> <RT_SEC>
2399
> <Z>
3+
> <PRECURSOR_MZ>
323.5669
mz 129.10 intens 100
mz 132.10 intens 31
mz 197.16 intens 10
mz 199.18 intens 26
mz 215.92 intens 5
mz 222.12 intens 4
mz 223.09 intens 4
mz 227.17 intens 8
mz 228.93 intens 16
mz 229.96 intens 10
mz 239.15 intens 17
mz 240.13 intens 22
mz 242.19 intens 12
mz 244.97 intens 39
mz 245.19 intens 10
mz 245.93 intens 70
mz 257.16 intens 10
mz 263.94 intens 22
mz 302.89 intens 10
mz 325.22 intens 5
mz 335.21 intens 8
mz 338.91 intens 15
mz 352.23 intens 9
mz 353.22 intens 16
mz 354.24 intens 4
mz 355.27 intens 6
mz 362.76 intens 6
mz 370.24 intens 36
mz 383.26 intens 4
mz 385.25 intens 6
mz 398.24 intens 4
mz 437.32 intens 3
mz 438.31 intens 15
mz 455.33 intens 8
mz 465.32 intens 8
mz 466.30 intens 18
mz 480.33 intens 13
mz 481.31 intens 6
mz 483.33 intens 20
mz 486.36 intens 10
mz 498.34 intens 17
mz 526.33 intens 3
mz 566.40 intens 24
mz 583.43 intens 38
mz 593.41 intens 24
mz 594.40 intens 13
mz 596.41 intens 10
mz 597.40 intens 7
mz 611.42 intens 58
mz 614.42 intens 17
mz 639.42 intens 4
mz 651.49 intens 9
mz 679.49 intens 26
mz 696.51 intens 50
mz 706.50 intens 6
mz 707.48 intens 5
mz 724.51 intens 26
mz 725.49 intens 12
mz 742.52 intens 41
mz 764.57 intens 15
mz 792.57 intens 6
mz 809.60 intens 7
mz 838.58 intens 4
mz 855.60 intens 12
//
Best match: ILKQKLLL (confidence 0.70); alternatively IIKQKLIL (confidence 0.30)
Leucine and isoleucine cannot be told apart here.
Measured neutral mass: 967.679 Da
Annotated peaks (top candidate):
m/z 132.10: y1
m/z 199.18: a2
m/z 227.17: b2
m/z 245.19: y2
m/z 354.24: b6-NH3++
m/z 355.27: b3
m/z 362.76: b6++
m/z 370.24: internal-LKQ
m/z 385.25: internal-KQK
m/z 455.33: a4
m/z 465.32: b4-H2O
m/z 466.30: b4-NH3
m/z 483.33: b4
m/z 486.36: y4
m/z 498.34: internal-LKQK
m/z 583.43: a5
m/z 593.41: b5-H2O
m/z 594.40: b5-NH3
m/z 597.40: y5-NH3
m/z 611.42: b5
m/z 614.42: y5
m/z 696.51: a6
m/z 706.50: b6-H2O
m/z 707.48: b6-NH3
m/z 724.51: b6
m/z 725.49: y6-NH3
m/z 742.52: y6
m/z 838.58: y7-NH3
m/z 855.60: y7

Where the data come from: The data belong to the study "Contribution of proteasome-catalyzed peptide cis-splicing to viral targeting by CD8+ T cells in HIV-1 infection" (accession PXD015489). The biological source of the sample is Homo sapiens. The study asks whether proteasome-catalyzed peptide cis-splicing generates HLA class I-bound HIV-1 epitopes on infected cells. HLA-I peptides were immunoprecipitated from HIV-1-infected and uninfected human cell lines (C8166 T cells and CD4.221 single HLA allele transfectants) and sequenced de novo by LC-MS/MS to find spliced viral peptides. Conditions of this sample: strain: C8166; material: T cell line cells; treatment: uninfected; extract: HLA class I-bound peptides (W6/32 immunoprecipitation). No protease digestion was performed before the peptides were measured. Instrument | Orbitrap Fusion Lumos.